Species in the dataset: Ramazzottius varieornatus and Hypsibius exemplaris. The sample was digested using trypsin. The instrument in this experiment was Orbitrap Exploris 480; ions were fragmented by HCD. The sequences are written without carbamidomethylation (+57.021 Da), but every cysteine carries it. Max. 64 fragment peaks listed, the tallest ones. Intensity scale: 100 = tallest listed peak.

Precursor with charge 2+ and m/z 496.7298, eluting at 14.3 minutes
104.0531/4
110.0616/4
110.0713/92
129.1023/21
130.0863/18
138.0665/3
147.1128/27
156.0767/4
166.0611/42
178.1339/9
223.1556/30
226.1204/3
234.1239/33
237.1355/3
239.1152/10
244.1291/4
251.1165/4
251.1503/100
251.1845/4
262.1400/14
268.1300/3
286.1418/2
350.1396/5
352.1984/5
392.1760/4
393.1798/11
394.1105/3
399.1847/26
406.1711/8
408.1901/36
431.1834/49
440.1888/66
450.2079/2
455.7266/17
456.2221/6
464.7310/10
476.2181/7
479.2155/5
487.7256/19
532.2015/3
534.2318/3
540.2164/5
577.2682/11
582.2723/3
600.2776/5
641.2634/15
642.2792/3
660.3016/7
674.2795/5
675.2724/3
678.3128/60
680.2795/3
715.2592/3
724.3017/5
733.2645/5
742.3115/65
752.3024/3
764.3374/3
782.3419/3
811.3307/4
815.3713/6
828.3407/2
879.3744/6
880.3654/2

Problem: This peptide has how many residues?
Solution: Its length is 8 residues.

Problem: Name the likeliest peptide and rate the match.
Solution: LHTTM[Oxidation]MDK (0.99)

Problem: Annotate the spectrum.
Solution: y1 at 147.11, y2 at 262.14, y3 at 393.18, y4 at 540.22, y5 at 641.26, y6 at 742.31, y7 at 879.37, y7++ at 440.19, b2 at 251.15, b3 at 352.20, b5 at 600.28, y1-H2O at 129.10, y1-NH3 at 130.09, y2-H2O at 244.13, y4-CH4SO at 476.22, y5-CH4SO at 577.27, y6-CH4SO at 678.31, y6-H2O at 724.30, y7-CH4SO at 815.37, y7-CH4SO++ at 408.19, y7-H2O++ at 431.18, b5-H2O at 582.27, b7-H2O at 828.34, a2 at 223.16, prec-CH4SO++ at 464.73, prec-H2O++ at 487.73, internal HT at 239.12, internal TTM[Oxidation] at 350.14, internal M[Oxidation]MD at 394.11, Imm-M at 104.05, Imm-H at 110.07

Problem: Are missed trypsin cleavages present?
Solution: Missed sites: 0.

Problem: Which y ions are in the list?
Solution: y1, y2, y3, y4, y5, y6 and y7.

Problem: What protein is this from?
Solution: Vitellogenin (RvY_01073-1, A0A1D1UL42, Ramazzottius varieornatus), residues 818 to 825.

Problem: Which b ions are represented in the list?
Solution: b2, b3 and b5.